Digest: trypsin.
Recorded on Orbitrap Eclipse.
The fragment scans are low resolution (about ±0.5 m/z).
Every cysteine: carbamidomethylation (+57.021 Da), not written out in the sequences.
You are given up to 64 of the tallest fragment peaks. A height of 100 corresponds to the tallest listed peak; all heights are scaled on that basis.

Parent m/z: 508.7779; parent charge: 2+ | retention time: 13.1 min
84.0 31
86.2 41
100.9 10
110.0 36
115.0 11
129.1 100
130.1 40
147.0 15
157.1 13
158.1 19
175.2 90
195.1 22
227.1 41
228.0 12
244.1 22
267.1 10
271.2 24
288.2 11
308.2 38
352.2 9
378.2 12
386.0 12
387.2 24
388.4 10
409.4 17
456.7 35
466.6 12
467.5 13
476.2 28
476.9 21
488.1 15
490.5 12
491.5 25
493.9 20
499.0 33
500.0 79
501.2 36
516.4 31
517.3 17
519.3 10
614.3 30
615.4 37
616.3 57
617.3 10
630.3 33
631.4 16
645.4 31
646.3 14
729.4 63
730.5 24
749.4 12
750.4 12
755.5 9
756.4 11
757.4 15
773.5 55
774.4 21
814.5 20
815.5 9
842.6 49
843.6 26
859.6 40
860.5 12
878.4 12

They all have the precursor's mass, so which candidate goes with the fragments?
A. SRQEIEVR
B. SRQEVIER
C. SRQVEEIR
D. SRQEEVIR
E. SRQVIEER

Result: D, SRQEEVIR.

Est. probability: 99%
Peak assignments: 175.2 [y1] | 500.0 [prec-H2O++] | 729.4 [b6] | 773.5 [y6] | 842.6 [b7] | 227.1 [b2-NH3] | 86.2 [immonium L/I] | 630.3 [b5] | 645.4 [y5] | 516.4 [y4] | 843.6 [b7 isotope] | 271.2 [y2-NH3] | 730.5 [b6 isotope] | 387.2 [y3 or y6++] | 244.1 [b2] | 774.4 [y6 isotope] | 158.1 [y1-NH3] | 631.4 [b5 isotope] | 646.3 [y5 isotope] | 157.1 [y1-H2O] | 288.2 [y2] | 756.4 [y6-NH3] | 755.5 [y6-H2O]